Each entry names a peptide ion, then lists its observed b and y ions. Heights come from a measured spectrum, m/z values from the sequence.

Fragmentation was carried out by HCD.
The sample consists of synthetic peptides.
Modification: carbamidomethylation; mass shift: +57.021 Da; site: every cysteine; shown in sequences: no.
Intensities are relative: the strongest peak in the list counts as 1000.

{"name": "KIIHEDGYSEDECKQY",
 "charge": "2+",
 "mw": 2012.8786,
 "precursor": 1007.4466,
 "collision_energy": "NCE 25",
 "peak_mz": [242.186, 310.140, 355.270, 438.235, 492.329, 598.265, 621.372, 708.818, 727.308, 736.399, 788.833, 793.420, 830.315, 842.335, 852.880, 886.857, 916.910, 943.399, 956.484, 971.378, 1043.516, 1058.410, 1172.558, 1221.473, 1278.494, 1287.585, 1393.521, 1416.628, 1522.564],
 "height": [10, 110, 110, 100, 110, 100, 110, 10, 130, 240, 90, 20, 100, 60, 510, 250, 1000, 110, 110, 30, 20, 50, 50, 20, 110, 90, 30, 40, 20],
 "ion": ["b(2)", "y(2)", "b(3)", "y(3)", "b(4)", "y(4)", "b(5)", "b(12)++", "y(5)", "b(6)", "b(13)++", "b(7)", "y(13)++", "y(6)", "b(14)++", "y(14)++", "b(15)++", "y(15)++", "b(8)", "y(7)", "b(9)", "y(8)", "b(10)", "y(9)", "y(10)", "b(11)", "y(11)", "b(12)", "y(12)"]}

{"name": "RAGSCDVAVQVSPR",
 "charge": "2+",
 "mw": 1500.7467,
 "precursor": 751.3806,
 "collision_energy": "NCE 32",
 "peak_mz": [175.119, 272.172, 359.204, 409.185, 458.272, 458.719, 532.230, 647.257, 746.325, 756.436, 817.362, 855.505, 916.431, 970.532, 1044.489, 1143.557, 1230.590, 1274.616, 1345.653],
 "height": [180, 240, 110, 180, 110, 160, 140, 940, 110, 160, 320, 1000, 290, 110, 180, 170, 330, 180, 330],
 "ion": ["y(1)", "y(2)", "y(3)", "b(8)++", "y(4)", "b(9)++", "b(5)", "b(6)", "b(7)", "y(7)", "b(8)", "y(8)", "b(9)", "y(9)", "b(10)", "b(11)", "b(12)", "y(12)", "y(13)"]}

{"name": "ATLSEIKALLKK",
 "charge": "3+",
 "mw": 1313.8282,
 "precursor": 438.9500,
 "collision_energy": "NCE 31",
 "peak_mz": [147.113, 173.092, 275.208, 350.758, 388.292, 407.300, 471.821, 501.376, 515.337, 571.879, 615.335, 622.403, 700.508, 813.592, 942.635, 1029.667],
 "height": [310, 370, 140, 30, 90, 120, 90, 70, 910, 1000, 20, 410, 190, 90, 60, 130],
 "ion": ["y(1)", "b(2)", "y(2)", "y(6)++", "y(3)", "y(7)++", "y(8)++", "y(4)", "y(9)++", "y(10)++", "b(6)", "y(11)++", "y(6)", "y(7)", "y(8)", "y(9)"]}

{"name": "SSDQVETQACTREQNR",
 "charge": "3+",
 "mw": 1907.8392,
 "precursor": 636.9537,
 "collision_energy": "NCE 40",
 "peak_mz": [175.071, 175.119, 289.162, 290.098, 351.686, 402.210, 417.220, 418.157, 482.225, 517.225, 517.743, 546.263, 581.773, 632.297, 696.818, 746.352, 810.381, 867.895, 911.411, 946.411, 1034.480],
 "height": [340, 300, 60, 150, 30, 50, 190, 130, 60, 20, 200, 130, 180, 670, 1000, 620, 150, 120, 20, 160, 10],
 "ion": ["b(2)", "y(1)", "y(2)", "b(3)", "y(5)++", "y(6)++", "y(3)", "b(4)", "y(7)++", "b(5)", "y(8)++", "y(4)", "y(9)++", "y(10)++", "y(11)++", "y(12)++", "y(13)++", "y(14)++", "y(15)++", "b(9)", "y(8)"]}

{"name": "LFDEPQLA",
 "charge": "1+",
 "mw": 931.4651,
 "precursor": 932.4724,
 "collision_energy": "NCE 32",
 "peak_mz": [203.139, 261.160, 331.198, 376.187, 428.250, 505.229, 602.282, 730.341, 843.425],
 "height": [30, 150, 80, 390, 1000, 240, 40, 110, 60],
 "ion": ["y(2)", "b(2)", "y(3)", "b(3)", "y(4)", "b(4)", "b(5)", "b(6)", "b(7)"]}

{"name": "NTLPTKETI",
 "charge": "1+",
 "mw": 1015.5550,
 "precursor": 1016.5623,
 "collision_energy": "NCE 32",
 "peak_mz": [216.098, 329.182, 426.235, 490.287, 591.335, 688.388, 784.420, 801.472, 885.468],
 "height": [210, 80, 30, 260, 50, 1000, 240, 130, 100],
 "ion": ["b(2)", "b(3)", "b(4)", "y(4)", "y(5)", "y(6)", "b(7)", "y(7)", "b(8)"]}

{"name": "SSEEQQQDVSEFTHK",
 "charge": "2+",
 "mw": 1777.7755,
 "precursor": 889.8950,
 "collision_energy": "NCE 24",
 "peak_mz": [147.113, 284.172, 304.114, 385.219, 433.157, 532.288, 561.215, 673.820, 689.274, 738.342, 748.362, 817.332, 846.379, 847.431, 932.359, 962.458, 1090.516, 1218.575, 1346.634],
 "height": [190, 333, 190, 381, 286, 286, 190, 428, 428, 428, 1000, 286, 286, 381, 190, 714, 667, 524, 190],
 "ion": ["y(1)", "y(2)", "b(3)", "y(3)", "b(4)", "y(4)", "b(5)", "y(11)++", "b(6)", "y(12)++", "y(6)", "b(7)", "y(14)++", "y(7)", "b(8)", "y(8)", "y(9)", "y(10)", "y(11)"]}